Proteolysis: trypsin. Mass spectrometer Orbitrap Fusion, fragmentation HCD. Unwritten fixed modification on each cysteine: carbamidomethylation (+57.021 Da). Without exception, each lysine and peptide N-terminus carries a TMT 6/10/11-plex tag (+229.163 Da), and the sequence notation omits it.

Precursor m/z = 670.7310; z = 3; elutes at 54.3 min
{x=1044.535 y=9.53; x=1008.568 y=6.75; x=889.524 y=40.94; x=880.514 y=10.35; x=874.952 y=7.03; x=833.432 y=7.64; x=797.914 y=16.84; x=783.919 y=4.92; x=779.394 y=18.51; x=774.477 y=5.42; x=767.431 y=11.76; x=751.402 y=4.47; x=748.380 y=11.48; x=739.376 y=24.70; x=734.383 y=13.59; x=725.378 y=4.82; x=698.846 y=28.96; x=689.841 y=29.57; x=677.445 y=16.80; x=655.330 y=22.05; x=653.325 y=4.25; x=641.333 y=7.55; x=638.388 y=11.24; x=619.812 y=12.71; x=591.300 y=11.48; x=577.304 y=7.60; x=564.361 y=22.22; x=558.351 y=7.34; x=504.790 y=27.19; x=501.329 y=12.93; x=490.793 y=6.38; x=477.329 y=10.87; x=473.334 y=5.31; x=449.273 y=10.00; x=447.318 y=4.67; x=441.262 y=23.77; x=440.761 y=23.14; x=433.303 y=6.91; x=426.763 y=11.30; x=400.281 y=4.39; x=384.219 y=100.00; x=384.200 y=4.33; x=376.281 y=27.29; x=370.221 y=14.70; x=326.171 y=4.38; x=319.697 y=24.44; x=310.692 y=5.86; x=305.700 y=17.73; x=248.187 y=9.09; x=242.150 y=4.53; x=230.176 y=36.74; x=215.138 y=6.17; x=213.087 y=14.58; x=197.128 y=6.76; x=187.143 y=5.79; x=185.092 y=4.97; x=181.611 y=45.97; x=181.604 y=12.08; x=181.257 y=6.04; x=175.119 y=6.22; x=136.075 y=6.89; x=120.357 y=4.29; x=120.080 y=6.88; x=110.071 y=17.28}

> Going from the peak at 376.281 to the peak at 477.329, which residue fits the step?
The peaks are 101.048 apart, matching threonine (T) with residue mass 101.048.

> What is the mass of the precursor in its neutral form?
2009.171 Da, i.e. (m/z − 1.00728) × 3.

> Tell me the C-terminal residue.
Lysine, K.

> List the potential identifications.
  GITHEIQIPDISTK, 99%

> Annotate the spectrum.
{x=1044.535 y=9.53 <?>; x=1008.568 y=6.75 <b7>; x=889.524 y=40.94 <y6>; x=880.514 y=10.35 <b6>; x=874.952 y=7.03 <?>; x=833.432 y=7.64 <?>; x=797.914 y=16.84 <?>; x=783.919 y=4.92 <?>; x=779.394 y=18.51 <?>; x=774.477 y=5.42 <?>; x=767.431 y=11.76 <b5>; x=751.402 y=4.47 <?>; x=748.380 y=11.48 <?>; x=739.376 y=24.70 <?>; x=734.383 y=13.59 <?>; x=725.378 y=4.82 <?>; x=698.846 y=28.96 <?>; x=689.841 y=29.57 <?>; x=677.445 y=16.80 <y4>; x=655.330 y=22.05 <?>; x=653.325 y=4.25 <?>; x=641.333 y=7.55 <?>; x=638.388 y=11.24 <b4>; x=619.812 y=12.71 <?>; x=591.300 y=11.48 <?>; x=577.304 y=7.60 <?>; x=564.361 y=22.22 <y3>; x=558.351 y=7.34 <?>; x=504.790 y=27.19 <b7^2+>; x=501.329 y=12.93 <b3>; x=490.793 y=6.38 <?>; x=477.329 y=10.87 <y2>; x=473.334 y=5.31 <a3>; x=449.273 y=10.00 <?>; x=447.318 y=4.67 <?>; x=441.262 y=23.77 <b6^2+ isotope>; x=440.761 y=23.14 <b6^2+>; x=433.303 y=6.91 <?>; x=426.763 y=11.30 <?>; x=400.281 y=4.39 <b2>; x=384.219 y=100.00 <b5^2+>; x=384.200 y=4.33 <?>; x=376.281 y=27.29 <y1>; x=370.221 y=14.70 <?>; x=326.171 y=4.38 <int. IPD>; x=319.697 y=24.44 <b4^2+>; x=310.692 y=5.86 <b4-H2O^2+>; x=305.700 y=17.73 <?>; x=248.187 y=9.09 <?>; x=242.150 y=4.53 <int. IQ>; x=230.176 y=36.74 <?>; x=215.138 y=6.17 <?>; x=213.087 y=14.58 <int. PD>; x=197.128 y=6.76 <?>; x=187.143 y=5.79 <?>; x=185.092 y=4.97 <int. PD-CO>; x=181.611 y=45.97 <?>; x=181.604 y=12.08 <?>; x=181.257 y=6.04 <?>; x=175.119 y=6.22 <?>; x=136.075 y=6.89 <?>; x=120.357 y=4.29 <?>; x=120.080 y=6.88 <?>; x=110.071 y=17.28 <imm(H)>}

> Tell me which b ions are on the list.
b2, b3, b4, b5, b6 and b7.